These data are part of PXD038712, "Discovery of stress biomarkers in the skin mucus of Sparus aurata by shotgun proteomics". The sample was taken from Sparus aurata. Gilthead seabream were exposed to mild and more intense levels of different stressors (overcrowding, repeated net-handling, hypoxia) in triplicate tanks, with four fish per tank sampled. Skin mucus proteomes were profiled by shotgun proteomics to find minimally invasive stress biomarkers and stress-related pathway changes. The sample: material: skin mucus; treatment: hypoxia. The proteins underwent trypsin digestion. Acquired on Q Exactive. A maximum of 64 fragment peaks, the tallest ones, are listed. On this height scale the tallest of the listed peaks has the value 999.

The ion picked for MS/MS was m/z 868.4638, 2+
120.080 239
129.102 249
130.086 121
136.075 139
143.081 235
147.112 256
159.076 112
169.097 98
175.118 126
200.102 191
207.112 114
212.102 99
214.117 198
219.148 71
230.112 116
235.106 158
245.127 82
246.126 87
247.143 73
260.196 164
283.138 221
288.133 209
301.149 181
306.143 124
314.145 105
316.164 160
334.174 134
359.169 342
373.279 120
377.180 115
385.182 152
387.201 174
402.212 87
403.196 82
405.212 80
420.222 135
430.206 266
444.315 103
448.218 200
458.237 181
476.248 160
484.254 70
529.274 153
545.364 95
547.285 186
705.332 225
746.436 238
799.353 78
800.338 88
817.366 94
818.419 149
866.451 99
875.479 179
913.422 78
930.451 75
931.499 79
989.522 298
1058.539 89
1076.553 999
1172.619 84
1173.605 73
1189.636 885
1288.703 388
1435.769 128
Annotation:
ion	m/z
y1+	147.112
y2+	260.196
y3+	373.279
y4+	444.315
y5+	545.364
y7+	746.436
y8+	875.479
y9+	989.522
y10+	1076.553
y11+	1189.636
y12+	1288.703
y13+	1435.769
b2+	143.081
b3+	214.117
b4+	301.149
b5+	448.218
b6+	547.285
y1-H2O+	129.102
y1-NH3+	130.086
y10-H2O+	1058.539
y11-NH3+	1172.619
b4-H2O+	283.138
b5-H2O+	430.206
b6-H2O+	529.274
a5+	420.222
int(AS)	159.076
int(SF-CO)	207.112
int(AAS-H2O)	212.102
int(FV-CO)	219.148
int(AAS)	230.112
int(SF)	235.106
int(FV)	247.143
int(ASF-H2O)	288.133
int(ASF)	306.143
int(SFV-H2O)	316.164
int(SFV)	334.174
int(AASF)	377.180
int(ASFV)	405.212
F immonium	120.080
Peptide: AAASFVLSNESNTALLK
Certainty: firm
PTMs: none; Molecular formula: C76H126N20O26; Theoretical neutral mass: 1734.9152 Da; Matched intensity: 72%; Bonds covered: 14 of 16; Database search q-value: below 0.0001; From protein: Karyopherin (importin) beta 3 (IPO5, A0A671UIE3); Position in protein: 197-213; Residues the ladder does not order: S11-N12